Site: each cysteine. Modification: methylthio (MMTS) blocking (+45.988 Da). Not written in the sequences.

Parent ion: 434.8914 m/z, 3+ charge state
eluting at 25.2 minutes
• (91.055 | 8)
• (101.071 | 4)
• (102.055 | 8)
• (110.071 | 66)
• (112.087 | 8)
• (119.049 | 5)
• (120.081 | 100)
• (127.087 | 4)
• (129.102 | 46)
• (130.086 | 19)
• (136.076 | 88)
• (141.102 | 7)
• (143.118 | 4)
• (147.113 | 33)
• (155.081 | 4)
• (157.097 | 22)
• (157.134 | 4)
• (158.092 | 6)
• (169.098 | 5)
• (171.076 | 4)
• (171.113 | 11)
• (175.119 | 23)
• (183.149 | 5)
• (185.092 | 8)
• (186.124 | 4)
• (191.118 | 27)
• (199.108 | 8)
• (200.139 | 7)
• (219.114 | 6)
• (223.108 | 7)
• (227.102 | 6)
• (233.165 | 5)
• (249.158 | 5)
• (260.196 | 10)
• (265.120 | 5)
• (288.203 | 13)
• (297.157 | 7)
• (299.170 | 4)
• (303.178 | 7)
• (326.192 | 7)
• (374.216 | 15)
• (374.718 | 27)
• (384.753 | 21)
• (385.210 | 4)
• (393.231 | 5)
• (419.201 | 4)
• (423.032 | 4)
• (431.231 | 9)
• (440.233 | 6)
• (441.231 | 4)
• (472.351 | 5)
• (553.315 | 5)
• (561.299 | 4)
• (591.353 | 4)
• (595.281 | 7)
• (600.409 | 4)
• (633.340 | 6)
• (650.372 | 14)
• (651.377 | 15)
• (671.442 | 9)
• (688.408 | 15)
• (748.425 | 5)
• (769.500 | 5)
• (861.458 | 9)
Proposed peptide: not identified
Observed mass: 1301.652 Da

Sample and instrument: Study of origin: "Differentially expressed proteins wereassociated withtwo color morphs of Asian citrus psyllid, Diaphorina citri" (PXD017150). The sample is from Diaphorina citri. Digest: trypsin. Instrument = Q Exactive.